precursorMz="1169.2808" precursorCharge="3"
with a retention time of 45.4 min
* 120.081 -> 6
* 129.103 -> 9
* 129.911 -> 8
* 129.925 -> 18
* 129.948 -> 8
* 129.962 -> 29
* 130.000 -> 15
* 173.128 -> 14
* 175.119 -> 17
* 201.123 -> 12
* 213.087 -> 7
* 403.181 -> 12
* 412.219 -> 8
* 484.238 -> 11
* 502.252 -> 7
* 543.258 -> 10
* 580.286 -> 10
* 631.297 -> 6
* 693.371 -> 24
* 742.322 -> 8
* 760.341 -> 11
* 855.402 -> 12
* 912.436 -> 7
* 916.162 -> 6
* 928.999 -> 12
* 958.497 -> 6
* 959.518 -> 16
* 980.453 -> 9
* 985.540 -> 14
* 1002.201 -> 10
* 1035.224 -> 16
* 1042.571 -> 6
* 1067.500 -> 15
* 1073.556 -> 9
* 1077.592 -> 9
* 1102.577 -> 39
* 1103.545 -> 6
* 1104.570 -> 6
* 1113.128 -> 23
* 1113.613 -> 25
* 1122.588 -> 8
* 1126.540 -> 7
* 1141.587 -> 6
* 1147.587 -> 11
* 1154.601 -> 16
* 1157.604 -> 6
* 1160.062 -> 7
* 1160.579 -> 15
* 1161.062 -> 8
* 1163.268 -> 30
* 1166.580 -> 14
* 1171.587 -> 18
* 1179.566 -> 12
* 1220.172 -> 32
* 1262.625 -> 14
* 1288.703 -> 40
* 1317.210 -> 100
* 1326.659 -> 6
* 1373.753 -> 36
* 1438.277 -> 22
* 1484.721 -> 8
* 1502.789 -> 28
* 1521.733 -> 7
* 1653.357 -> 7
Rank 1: TVSDVEELGHVDAALLCTPTRSVEETALPLLAR
Assignment confidence: 0.99
Not ruled out: -
Molecular formula: C151H253N41O52S
Bonds covered: 16 of 32
Taxon: Akkermansia muciniphila
Observed mass: 3504.821 Da
What each peak is:
* 120.081 -> 6 ?
* 129.103 -> 9 ?
* 129.911 -> 8 ?
* 129.925 -> 18 ?
* 129.948 -> 8 ?
* 129.962 -> 29 ?
* 130.000 -> 15 ?
* 173.128 -> 14 a2
* 175.119 -> 17 y1
* 201.123 -> 12 b2
* 213.087 -> 7 ?
* 403.181 -> 12 b4
* 412.219 -> 8 ?
* 484.238 -> 11 b5-18
* 502.252 -> 7 b5
* 543.258 -> 10 ?
* 580.286 -> 10 ?
* 631.297 -> 6 b6
* 693.371 -> 24 ?
* 742.322 -> 8 b7-18
* 760.341 -> 11 b7
* 855.402 -> 12 b8-18
* 912.436 -> 7 b9-18
* 916.162 -> 6 ?
* 928.999 -> 12 y17(2+)
* 958.497 -> 6 ?
* 959.518 -> 16 ?
* 980.453 -> 9 ?
* 985.540 -> 14 y18(2+)
* 1002.201 -> 10 ?
* 1035.224 -> 16 ?
* 1042.571 -> 6 ?
* 1067.500 -> 15 b10
* 1073.556 -> 9 ?
* 1077.592 -> 9 y20(2+)
* 1102.577 -> 39 y31(3+)
* 1103.545 -> 6 ?
* 1104.570 -> 6 b21(2+)
* 1113.128 -> 23 y21(2+)
* 1113.613 -> 25 ?
* 1122.588 -> 8 ?
* 1126.540 -> 7 ?
* 1141.587 -> 6 ?
* 1147.587 -> 11 ?
* 1154.601 -> 16 ?
* 1157.604 -> 6 ?
* 1160.062 -> 7 ?
* 1160.579 -> 15 ?
* 1161.062 -> 8 ?
* 1163.268 -> 30 p-18(3+)
* 1166.580 -> 14 b11
* 1171.587 -> 18 ?
* 1179.566 -> 12 ?
* 1220.172 -> 32 y23(2+)
* 1262.625 -> 14 ?
* 1288.703 -> 40 y24(2+)
* 1317.210 -> 100 y25(2+)
* 1326.659 -> 6 b25(2+)
* 1373.753 -> 36 y26(2+)
* 1438.277 -> 22 y27(2+)
* 1484.721 -> 8 ?
* 1502.789 -> 28 y28(2+)
* 1521.733 -> 7 ?
* 1653.357 -> 7 y31(2+)

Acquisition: The sample analysed here came from Akkermansia muciniphila ATCC BAA-835. Conditions of this sample: strain: MucT (ATCC BAA-835); material: cells; medium: basal medium; treatment: vehicle control; time: 21 h. Protein cleavage by trypsin. The spectra come from Orbitrap Exploris 480, and fragmentation was by HCD.